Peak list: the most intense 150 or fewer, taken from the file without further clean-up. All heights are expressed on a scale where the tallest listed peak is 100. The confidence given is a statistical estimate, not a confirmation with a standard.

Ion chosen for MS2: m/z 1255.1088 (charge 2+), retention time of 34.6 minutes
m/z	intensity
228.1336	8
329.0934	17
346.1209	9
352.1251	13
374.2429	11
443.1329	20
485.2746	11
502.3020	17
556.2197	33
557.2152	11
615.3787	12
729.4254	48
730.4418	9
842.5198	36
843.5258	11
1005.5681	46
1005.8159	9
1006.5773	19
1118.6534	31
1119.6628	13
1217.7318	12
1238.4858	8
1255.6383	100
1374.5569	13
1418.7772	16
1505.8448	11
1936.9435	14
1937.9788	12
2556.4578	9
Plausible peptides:
* QGC(cam)NLNDSDSSNVLYINIQNIK (99%)
Molecular formula: C104H169N31O39S; Calculated monoisotopic mass: 2508.1915 Da; Matched intensity: 68%; Cleavages seen: 12 of 21; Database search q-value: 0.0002
Labelled peaks:
374.24  y3 +NIK
502.30  y4 +Q
615.38  y5 +I
729.43  y6 +N
842.52  y7 +I
1005.57  y8 +Y
1118.65  y9 +L
1217.73  y10 +V
1418.78  y12 +SN
1505.84  y13 +S
1936.94  y17
346.12  b3 +QGC(cam)
485.27  y4-17
329.09  b3-17
443.13  b4-17
556.22  b5-17
228.13  NL internal
843.53  y7 13C
1006.58  y8 13C
1119.66  y9 13C

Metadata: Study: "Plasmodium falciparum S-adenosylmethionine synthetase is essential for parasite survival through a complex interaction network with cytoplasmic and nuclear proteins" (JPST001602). Sample details: organism: Plasmodium falciparum; strain: NF54; extract: streptavidin pull-down of biotinylated proteins; method: nanoLC-MS/MS Orbitrap Exploris 480 DDA positive mode. Digested with trypsin. Tandem mass spectra were obtained by HCD.